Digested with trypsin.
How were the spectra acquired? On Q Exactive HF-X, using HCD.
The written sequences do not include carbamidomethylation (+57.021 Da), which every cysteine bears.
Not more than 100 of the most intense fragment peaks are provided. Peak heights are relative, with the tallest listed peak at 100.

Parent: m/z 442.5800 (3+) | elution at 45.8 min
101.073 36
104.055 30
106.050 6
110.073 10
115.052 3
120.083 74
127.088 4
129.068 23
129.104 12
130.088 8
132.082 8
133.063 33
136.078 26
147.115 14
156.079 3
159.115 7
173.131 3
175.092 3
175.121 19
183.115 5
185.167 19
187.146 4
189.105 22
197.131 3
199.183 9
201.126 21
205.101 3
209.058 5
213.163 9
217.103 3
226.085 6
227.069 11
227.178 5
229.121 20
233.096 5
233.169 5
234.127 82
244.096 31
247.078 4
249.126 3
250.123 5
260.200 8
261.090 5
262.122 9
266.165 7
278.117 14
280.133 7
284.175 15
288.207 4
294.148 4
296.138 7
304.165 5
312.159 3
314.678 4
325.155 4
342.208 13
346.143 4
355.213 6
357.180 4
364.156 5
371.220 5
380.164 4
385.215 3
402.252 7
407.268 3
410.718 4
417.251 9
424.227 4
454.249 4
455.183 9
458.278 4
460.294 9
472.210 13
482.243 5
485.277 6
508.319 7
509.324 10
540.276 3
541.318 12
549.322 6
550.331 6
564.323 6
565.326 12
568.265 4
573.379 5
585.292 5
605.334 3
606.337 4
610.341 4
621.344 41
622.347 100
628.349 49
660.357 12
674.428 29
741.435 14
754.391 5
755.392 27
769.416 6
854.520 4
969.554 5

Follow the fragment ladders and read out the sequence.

Taking the precursor at m/z 442.5800 with its charge of 3+, we get a neutral mass of 1324.718 Da.

y ions in order from the C-terminus, measured from water plus a proton (19.018):
y1 147.115: +128.097 = K
y2 284.175: +137.060 = H
y3 355.213: +71.038 = A
y5 541.318: +186.105 = perhaps S + V (order unknown)
y6 628.349: +87.031 = S
y7 741.435: +113.086 = L/I
y8 854.520: +113.085 = L/I
y9 969.554: +115.034 = D
Remainder from the last y ion to MH+: 356.17 = residues left unassigned

The b series is read from the N-terminus and starts from a proton (1.007):
b2 244.096: +243.089 = perhaps D + Q, or E + N, or G + W (order unknown)
b3 357.180: +113.084 = L/I
b4 472.210: +115.030 = D
b5 585.292: +113.082 = L/I

Partial sequence: (243.089 Da)LDLLS(186.105 Da)AHK. L is written for L/I.

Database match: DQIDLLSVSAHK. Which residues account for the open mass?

The gap of 243.089 is DQ, calculated 243.086.
The gap of 186.105 is VS, calculated 186.100.
Total: 1324.699 Da calculated, 1324.718 Da from the precursor.

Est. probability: 99%
Fragment assignments:
ion	m/z
immonium Q	101.073
immonium H	110.073
y1-H2O	129.104
y1-NH3	130.088
y1	147.115
b2-H2O	226.085
b2-NH3	227.069
b2	244.096
y2-H2O	266.165
y2	284.175
int. SAH	296.138
y6²⁺	314.678
int. IDL	342.208
y3	355.213
b3	357.180
y7²⁺	371.220
b4-NH3	455.183
b4	472.210
y9²⁺	485.277
y5	541.318
b5-NH3	568.265
b5	585.292
y6-H2O	610.341
y6	628.349
y7	741.435
y8	854.520
y9	969.554